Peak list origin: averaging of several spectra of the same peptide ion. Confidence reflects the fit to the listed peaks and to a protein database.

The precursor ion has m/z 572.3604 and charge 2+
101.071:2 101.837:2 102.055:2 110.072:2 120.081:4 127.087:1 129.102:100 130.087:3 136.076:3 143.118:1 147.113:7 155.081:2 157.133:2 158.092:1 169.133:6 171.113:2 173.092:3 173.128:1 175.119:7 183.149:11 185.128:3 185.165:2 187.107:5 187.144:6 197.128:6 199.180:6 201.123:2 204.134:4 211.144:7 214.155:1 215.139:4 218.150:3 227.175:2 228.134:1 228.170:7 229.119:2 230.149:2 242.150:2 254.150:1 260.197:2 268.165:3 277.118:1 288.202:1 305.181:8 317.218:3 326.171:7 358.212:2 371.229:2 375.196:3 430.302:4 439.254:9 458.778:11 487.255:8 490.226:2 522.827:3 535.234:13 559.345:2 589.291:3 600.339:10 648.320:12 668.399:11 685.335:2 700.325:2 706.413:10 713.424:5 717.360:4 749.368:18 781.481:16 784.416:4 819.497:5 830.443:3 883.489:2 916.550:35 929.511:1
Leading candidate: VKPLFELLGK, firm, 99%
Modifications: none; Calculated mass: 1142.7063 Da; Intensity explained: 52%; Backbone bonds with an ion: 9 of 9; Protein match: 2-hydroxy-3-oxopropionate reductase (glxR, P77161); Location: 145-154; Species: Escherichia coli; Order taken from the database: none
Assigned peaks: 129.102 is y1-H2O+ | 916.550 is y8+ | 458.778 is y8++ | 706.413 is y6+ | 600.339 is PLFEL internal | 487.255 is PLFE internal | 211.144 is b2-NH3+ | 228.170 is b2+ | 147.113 is y1+ | 819.497 is y7+ | 187.107 is y2-NH3+ | 713.424 is PLFELL internal | 120.081 is immonium F | 204.134 is y2+ | 430.302 is y4+ | 130.087 is y1-NH3+ | 317.218 is y3+ | 522.827 is y9++ | 559.345 is y5+ | 102.055 is immonium E | 358.212 is PLF internal

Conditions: Organism(s): Escherichia coli. Fragmentation used: HCD.